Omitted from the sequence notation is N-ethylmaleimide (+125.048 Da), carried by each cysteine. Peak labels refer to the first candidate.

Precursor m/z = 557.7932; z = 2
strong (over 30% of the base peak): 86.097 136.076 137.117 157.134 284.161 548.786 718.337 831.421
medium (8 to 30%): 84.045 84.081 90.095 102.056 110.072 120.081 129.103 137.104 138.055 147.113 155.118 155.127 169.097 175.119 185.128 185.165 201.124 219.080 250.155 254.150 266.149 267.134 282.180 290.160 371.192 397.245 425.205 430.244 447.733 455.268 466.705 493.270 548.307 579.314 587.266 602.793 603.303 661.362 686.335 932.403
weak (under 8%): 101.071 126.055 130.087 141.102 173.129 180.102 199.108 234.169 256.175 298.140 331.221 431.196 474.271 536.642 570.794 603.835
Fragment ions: y1 175.119; y4 474.271; y6 718.337; y7 831.421; b2 284.161; b3 397.245; b2-H2O 266.149; b2-NH3 267.134; precursor-H2O(2+) 548.786; E-H2O immonium 84.045; K-NH3 immonium 84.081; L/I immonium 86.097; E immonium 102.056
Sequence: (+26)-EKIDEEVAR (prob. 0.50) or something else (prob. 0.50)
Observed mass: 1113.572 Da

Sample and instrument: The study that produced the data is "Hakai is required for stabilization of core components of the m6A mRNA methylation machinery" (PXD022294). Material from Drosophila melanogaster was analysed. Conditions of this sample: strain: S2R+; material: cells; silac mix: Hakai knockdown (heavy) vs lacZ control knockdown (light), forward. Digested with trypsin. The instrument was Q Exactive Plus, and the fragmentation method was HCD.